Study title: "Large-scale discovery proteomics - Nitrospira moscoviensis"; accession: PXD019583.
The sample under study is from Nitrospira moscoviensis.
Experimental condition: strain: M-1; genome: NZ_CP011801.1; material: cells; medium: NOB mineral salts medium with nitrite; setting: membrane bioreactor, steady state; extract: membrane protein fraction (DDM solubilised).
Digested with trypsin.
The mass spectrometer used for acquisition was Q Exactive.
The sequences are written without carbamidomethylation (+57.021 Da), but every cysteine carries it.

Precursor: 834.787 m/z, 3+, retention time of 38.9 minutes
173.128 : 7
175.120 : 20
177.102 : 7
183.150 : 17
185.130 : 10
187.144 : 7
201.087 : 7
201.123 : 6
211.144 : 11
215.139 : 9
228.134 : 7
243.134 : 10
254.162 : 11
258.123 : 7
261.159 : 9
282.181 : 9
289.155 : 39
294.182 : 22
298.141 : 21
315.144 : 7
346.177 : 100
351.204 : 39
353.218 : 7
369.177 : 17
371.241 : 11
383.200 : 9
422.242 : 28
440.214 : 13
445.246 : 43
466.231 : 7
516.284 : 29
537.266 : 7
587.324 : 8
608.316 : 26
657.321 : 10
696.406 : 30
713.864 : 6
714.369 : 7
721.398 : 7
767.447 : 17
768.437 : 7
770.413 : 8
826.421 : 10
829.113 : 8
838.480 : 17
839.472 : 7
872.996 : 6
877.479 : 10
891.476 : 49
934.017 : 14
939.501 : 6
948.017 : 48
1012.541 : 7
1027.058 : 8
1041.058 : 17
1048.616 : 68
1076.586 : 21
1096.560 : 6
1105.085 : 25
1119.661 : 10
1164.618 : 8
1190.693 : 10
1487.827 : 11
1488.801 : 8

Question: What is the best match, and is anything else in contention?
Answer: RPESLTSREQEILELIWAGFK (99%)

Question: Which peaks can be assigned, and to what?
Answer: 254.162 -> b2, 294.182 -> y2, 315.144 -> internal-WAG, 351.204 -> y3, 383.200 -> b3, 422.242 -> y4, 608.316 -> y5, 657.321 -> b11++, 713.864 -> b12++, 714.369 -> b12++ M+1, 721.398 -> y6, 770.413 -> b13++, 826.421 -> b14-NH3++, 829.113 -> precursor-NH3+++, 891.476 -> b15++, 939.501 -> b16-NH3++, 948.017 -> b16++, 1041.058 -> b17++, 1076.586 -> b18++, 1105.085 -> b19++, 1164.618 -> y20-H2O++